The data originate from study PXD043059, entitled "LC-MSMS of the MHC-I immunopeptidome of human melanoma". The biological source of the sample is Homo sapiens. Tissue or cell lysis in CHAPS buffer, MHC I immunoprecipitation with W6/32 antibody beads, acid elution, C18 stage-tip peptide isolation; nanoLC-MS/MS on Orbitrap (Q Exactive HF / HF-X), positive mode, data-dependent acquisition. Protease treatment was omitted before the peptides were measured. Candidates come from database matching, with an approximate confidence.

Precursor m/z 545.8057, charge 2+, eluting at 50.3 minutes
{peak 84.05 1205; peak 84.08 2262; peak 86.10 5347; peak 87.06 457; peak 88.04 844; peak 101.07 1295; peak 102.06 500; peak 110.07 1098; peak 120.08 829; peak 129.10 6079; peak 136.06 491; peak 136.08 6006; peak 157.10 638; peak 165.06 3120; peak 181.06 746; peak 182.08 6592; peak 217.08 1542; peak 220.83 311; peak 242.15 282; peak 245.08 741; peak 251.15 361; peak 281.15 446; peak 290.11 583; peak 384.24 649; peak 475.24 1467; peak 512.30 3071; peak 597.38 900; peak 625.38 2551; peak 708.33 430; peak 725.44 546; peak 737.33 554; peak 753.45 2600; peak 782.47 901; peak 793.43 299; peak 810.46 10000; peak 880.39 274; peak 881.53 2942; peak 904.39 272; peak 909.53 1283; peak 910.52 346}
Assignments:
imm. Q-NH3	84.05
imm. L/I	86.10
imm. Q	101.07
int(GV-CO)	129.10
imm. Y	136.08
int(GV)	157.10
y1	182.08
int(QL)	242.15
y2	281.15
b3	384.24
b4	512.30
a5	597.38
b5	625.38
a6	725.44
b6	753.45
a7	782.47
b7-NH3	793.43
b7	810.46
a8	881.53
b8	909.53
Ranked matches:
  RVQQLQGVY 99%
Molecular formula: C48H79N15O14
Protein's organism: Homo sapiens
Observed mass: 1089.597 Da